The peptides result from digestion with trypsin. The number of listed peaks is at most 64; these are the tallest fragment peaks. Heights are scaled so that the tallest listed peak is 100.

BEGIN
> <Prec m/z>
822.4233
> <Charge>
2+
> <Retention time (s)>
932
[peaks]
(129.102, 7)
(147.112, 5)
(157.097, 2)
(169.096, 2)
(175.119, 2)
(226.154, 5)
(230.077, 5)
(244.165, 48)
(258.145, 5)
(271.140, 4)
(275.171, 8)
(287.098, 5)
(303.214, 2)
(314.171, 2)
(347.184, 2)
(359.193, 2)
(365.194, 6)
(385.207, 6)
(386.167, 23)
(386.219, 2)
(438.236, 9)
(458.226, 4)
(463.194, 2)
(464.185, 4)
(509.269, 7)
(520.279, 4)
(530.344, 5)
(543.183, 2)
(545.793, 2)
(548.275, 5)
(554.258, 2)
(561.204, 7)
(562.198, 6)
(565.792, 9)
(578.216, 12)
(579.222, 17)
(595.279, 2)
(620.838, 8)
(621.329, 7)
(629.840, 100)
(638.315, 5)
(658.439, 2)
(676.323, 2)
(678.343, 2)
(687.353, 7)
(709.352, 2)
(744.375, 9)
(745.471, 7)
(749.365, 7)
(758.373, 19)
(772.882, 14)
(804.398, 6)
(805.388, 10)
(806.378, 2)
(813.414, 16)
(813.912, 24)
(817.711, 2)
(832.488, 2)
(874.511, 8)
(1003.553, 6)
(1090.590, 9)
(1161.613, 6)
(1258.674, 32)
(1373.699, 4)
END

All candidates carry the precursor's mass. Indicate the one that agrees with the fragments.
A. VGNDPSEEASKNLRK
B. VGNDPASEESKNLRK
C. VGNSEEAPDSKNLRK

B (VGNDPASEESKNLRK).

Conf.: 99%
Assigned peaks: a2 = 129.102, y1 = 147.112, b2 = 157.097, internal-PA = 169.096, internal-ND = 230.077, b3 = 271.140, internal-GND = 287.098, y2 = 303.214, b4 = 386.167, y4 = 530.344, y9^2 = 545.793, b6 = 554.258, y11-H2O^2 = 620.838, y11-NH3^2 = 621.329, y11^2 = 629.840, y5 = 658.439, y12-H2O^2 = 678.343, y12^2 = 687.353, y13^2 = 744.375, y6 = 745.471, b14^2 = 749.365, y14^2 = 772.882, precursor-H2O^2 = 813.414, precursor-NH3^2 = 813.912, y7 = 874.511, y8 = 1003.553, y9 = 1090.590, y10 = 1161.613, y11 = 1258.674, y12 = 1373.699